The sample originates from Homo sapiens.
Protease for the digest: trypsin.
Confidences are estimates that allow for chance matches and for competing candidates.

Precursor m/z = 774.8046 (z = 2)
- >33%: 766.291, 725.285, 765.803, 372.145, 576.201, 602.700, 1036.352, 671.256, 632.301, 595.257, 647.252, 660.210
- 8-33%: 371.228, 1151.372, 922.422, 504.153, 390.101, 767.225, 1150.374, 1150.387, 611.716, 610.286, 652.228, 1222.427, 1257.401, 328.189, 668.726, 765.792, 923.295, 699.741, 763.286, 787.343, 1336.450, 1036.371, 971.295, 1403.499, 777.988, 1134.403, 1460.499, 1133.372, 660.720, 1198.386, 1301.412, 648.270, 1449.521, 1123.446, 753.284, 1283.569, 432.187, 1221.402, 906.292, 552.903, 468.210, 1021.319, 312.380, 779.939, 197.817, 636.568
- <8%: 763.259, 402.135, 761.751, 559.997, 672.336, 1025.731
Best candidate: VLDANNC[Carbamidomethyl]DY[Phospho]EQK
Certainty: confident
Modified residues: carbamidomethylation on C7 and phosphorylation on Y9
Elemental formula: C60H94N17O27PS
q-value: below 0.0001
Taxon: Homo sapiens
Fragment annotation: 647.252 y4 | 1036.352 y7 | 1150.387 y8 | 1221.402 y9 | 1336.450 y10 | 668.726 y10^2 | 1449.521 y11 | 725.285 y11^2 | 328.189 b3 | 787.343 b7 | 1133.372 y8-NH3 | 602.700 y9-NH3^2 | 660.210 y10-NH3^2 | 610.286 b6-NH3 | 1257.401 b10-NH3 | 765.803 precursor-H2O^2 | 766.291 precursor-NH3^2 | 504.153 int. NNC[Carbamidomethyl]D